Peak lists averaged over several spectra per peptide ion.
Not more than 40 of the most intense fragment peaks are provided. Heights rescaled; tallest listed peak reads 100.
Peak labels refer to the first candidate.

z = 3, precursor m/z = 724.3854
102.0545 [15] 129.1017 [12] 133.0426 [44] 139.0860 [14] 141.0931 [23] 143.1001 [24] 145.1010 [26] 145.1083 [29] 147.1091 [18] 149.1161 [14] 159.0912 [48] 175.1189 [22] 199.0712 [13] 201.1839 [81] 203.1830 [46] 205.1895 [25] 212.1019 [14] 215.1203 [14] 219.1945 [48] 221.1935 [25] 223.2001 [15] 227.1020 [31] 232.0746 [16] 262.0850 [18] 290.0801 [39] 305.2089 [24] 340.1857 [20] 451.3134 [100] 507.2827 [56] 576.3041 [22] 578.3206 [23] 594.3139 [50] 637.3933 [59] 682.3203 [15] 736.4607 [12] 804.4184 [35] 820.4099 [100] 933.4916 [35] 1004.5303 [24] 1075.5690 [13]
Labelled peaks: y1 +K(itraq8) at 451.31; y2 +W at 637.39; y3 +V at 736.46; b1 +(itraq8)-W(ox) at 507.28; b2 +S at 594.31; b4 +PE at 820.41; b5 +L at 933.49; b6 +A at 1004.53; b7 +A at 1075.57; b2-H2O at 576.30; internal PE at 227.10; internal AC(cam) at 232.07; internal C(cam)E-CO at 262.09; internal C(cam)E at 290.08; internal PEL at 340.19; E immonium at 102.05; C(cam) immonium at 133.04; W immonium at 159.09; tag ion at 305.21
Proposed sequence: (itraq8)-W(ox)SPELAAAC(cam)EVWK(itraq8)
Conf.: 0.99
Bond coverage: 9 of 12 | Organism: Arabidopsis thaliana | Order taken from the database: P3-E4, A8-E10

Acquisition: Organism(s): Arabidopsis thaliana. Fragmentation type: HCD.